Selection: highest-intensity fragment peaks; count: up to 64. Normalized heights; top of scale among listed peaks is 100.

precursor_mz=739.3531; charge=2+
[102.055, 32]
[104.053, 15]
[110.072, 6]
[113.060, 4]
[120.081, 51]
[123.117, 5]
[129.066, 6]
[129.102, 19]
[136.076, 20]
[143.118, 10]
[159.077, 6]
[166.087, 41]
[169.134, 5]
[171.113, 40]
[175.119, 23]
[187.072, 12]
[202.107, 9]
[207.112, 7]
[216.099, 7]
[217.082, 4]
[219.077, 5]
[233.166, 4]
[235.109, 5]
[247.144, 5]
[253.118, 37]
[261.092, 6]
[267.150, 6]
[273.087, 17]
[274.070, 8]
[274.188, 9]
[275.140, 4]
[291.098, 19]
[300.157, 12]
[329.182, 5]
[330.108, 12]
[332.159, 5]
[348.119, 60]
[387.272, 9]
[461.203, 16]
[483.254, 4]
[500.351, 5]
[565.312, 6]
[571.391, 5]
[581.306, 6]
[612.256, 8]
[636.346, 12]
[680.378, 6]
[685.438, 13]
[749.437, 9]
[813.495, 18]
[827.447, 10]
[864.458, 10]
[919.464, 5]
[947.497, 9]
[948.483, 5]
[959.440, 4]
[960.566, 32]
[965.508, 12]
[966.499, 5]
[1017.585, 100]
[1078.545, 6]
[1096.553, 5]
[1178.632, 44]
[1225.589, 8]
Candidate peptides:
#1 NTIVHAIDTMESF, very high
Modifications: none | Formula: C64H100N16O22S | Precursor mass error: -0.2 ppm | Bonds covered: 10 of 12 | Source protein: Uncharacterized protein (Esi_0006_0221, D8LQP1) | Position in protein: 375-387 | Observed mass: 1476.692 Da | Order taken from the database: N1-T2, V4-H5
Fragment ions: 166.087 [y1], 253.118 [y2], 216.099 [b2], 329.182 [b3], 565.312 [b5], 636.346 [b6], 749.437 [b7], 864.458 [b8], 965.508 [b9], 483.254 [b9^2], 1096.553 [b10], 1225.589 [b11], 235.109 [y2-H2O], 947.497 [b9-H2O], 948.483 [b9-NH3], 1078.545 [b10-H2O], 300.157 [int. AID], 102.055 [E immonium], 104.053 [M immonium], 110.072 [H immonium], 120.081 [F immonium]

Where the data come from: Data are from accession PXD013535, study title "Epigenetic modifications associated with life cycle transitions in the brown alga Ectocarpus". In terms of species, the sample is from Ectocarpus siliculosus. Protein digestion was performed with trypsin. Instrument used: Q Exactive HF-X. Fragmentation used: HCD.